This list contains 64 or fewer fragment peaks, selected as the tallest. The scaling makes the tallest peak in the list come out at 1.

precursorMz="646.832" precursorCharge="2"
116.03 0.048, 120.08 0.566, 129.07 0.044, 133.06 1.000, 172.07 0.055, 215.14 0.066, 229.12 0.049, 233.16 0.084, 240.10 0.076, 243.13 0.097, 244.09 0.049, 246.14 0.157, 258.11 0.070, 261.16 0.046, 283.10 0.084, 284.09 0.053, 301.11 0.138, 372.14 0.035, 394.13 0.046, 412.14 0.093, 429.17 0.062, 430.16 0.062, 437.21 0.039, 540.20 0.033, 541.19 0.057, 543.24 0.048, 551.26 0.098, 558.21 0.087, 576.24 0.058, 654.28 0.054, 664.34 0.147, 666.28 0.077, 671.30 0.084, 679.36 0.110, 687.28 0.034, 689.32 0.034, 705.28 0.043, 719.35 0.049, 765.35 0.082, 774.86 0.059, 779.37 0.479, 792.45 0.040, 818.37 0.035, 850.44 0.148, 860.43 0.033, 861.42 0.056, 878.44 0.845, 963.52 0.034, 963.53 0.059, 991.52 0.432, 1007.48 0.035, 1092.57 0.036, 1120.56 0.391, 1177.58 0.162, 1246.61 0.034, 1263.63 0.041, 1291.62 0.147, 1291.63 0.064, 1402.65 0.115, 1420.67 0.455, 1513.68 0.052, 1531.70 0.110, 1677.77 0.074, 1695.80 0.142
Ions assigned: 679.36 -> y(5); 792.45 -> y(6) +I; 243.13 -> b(2) +EL; 215.14 -> a(2)
Best hit: ELEEIYMLPR
Assignment confidence: very likely
Runners-up: none in contention
Mods: none
Molecular formula: C58H93N13O18S
Calculated monoisotopic mass: 1291.6482 Da
Intensity explained: 4%
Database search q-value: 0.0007
Order not fixed by the main ion series: E1-L2, Y6-R10

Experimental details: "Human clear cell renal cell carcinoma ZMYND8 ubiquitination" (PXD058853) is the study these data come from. The specimen is from Homo sapiens. The sample: strain: HEK293T; material: cell lysate immunoprecipitate; genotype: overexpression of tagged ZMYND8, ubiquitin and SPOP. Digestion protease: trypsin. For these measurements the instrument was LTQ Orbitrap Elite. Fragments with a clear isotope pattern were recalculated as singly charged ions.